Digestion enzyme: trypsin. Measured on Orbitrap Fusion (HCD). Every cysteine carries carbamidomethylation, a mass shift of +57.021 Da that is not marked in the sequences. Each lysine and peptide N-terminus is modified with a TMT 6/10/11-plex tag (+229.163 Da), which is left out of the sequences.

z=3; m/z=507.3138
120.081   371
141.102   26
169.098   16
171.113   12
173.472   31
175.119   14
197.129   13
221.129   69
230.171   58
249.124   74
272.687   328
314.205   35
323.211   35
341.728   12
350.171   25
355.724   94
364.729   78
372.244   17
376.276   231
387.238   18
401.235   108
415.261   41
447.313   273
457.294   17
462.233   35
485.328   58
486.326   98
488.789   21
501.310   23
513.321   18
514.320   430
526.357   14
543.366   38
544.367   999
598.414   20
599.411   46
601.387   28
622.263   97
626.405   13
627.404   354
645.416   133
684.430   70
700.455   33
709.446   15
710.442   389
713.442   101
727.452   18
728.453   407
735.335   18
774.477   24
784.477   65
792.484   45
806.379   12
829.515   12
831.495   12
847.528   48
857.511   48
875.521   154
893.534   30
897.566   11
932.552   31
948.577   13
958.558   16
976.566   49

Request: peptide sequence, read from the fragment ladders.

Since the precursor at m/z 507.3138 has charge 3+, its neutral mass is 1518.920 Da.

Beginning at water plus a proton (19.018), read the y ions from the C-terminus:
y1 376.276: +357.258 = K(+229.16)
y2 447.313: +71.037 = A
y3 544.367: +97.054 = P
y4 645.416: +101.049 = T
y5 792.484: +147.068 = F
y6 893.534: +101.050 = T
From the last y ion to the whole peptide (MH+): 626.39 = a gap of unknown composition

Reading the b ions from the N-terminus, with a proton (1.007) as the start:
b2 401.235: +400.228 = a mass that would fit G + N, after taking off the terminal +229.16
b3 514.320: +113.085 = L/I
b4 627.404: +113.084 = L/I
b5 728.453: +101.049 = T
b6 875.521: +147.068 = F
b7 976.566: +101.045 = T
Last b ion to MH+ minus water: 525.35 = a gap of unknown composition

That gives [gap 400.228]LLTFTPAK; these steps do not settle the rest. L stands for leucine or isoleucine, which have the same mass.

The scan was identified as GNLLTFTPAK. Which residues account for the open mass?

400.228: [+229.1629]-GN, 400.227 by calculation
Its calculated mass is 1518.918 Da, and the precursor gives 1518.920.

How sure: confident, 99%
Ion assignments: 120.081 -> F immonium; 141.102 -> PA-CO internal; 169.098 -> PA internal; 221.129 -> TF-CO internal; 230.171 -> cleaved tag; 249.124 -> TF internal; 272.687 -> y3 2+; 314.205 -> y4-H2O 2+; 323.211 -> y4 2+; 350.171 -> TFT internal; 376.276 -> y1; 401.235 -> b2; 447.313 -> y2; 486.326 -> a3; 501.310 -> prec-H2O 3+; 514.320 -> b3; 526.357 -> y3-H2O; 544.367 -> y3; 599.411 -> a4; 627.404 -> b4; 645.416 -> y4; 700.455 -> a5; 710.442 -> b5-H2O; 728.453 -> b5; 774.477 -> y5-H2O; 792.484 -> y5; 847.528 -> a6; 857.511 -> b6-H2O; 875.521 -> b6; 893.534 -> y6; 948.577 -> a7; 958.558 -> b7-H2O; 976.566 -> b7